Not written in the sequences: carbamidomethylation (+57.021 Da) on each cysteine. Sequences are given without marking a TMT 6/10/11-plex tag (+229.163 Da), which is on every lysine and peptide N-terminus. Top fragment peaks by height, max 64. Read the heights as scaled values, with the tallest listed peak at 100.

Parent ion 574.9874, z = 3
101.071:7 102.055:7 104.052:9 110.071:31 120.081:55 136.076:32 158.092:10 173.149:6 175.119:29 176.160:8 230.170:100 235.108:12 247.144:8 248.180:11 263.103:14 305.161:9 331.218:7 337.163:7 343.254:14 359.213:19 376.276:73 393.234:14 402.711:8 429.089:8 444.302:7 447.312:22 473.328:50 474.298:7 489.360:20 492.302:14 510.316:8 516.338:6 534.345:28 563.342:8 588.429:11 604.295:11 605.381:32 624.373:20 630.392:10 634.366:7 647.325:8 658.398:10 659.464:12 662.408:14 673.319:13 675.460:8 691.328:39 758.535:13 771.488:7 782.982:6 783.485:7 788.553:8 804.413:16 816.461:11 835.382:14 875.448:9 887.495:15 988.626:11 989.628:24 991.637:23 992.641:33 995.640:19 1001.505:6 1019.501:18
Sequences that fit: {"MENSLASGVASAK": 0.98}
Formula: C67[13C]8H129N17[15N]2O24S; Theoretical neutral mass: 1721.9388 Da; Precursor mass error: +0.9 ppm; Intensity explained: 35%; Backbone bonds with an ion: 9 of 12; Organism: Rattus norvegicus; Measured neutral mass: 1721.940 Da
Fragment annotation: imm. E = 102.055, imm. M = 104.052, whole tag = 230.170, y1 = 376.276, y2 = 447.312, y3-H2O = 516.338, y3 = 534.345, b3 = 604.295, y4 = 605.381, b4-H2O = 673.319, b4 = 691.328, b5 = 804.413, b6 = 875.448, b8 = 1019.501

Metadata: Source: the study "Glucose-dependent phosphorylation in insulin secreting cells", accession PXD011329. The sample comes from Rattus norvegicus. RIPA lysis, TCEP reduction, iodoacetamide alkylation, methanol/chloroform precipitation, trypsin/LysC digestion, TMT10plex labelling and pooling, TiO2 phosphopeptide enrichment; nano RP-LC MS/MS on an LTQ Orbitrap Elite with C18 PepMap columns. Conditions of this sample: strain: INS-1E; material: cell lysate; medium: Krebs-Ringer bicarbonate HEPES buffer; multiplexed conditions: high glucose 16.7 mM and low glucose 2.5 mM at 5, 30 and 60 min. Protease used: trypsin. Acquired on LTQ Orbitrap Elite.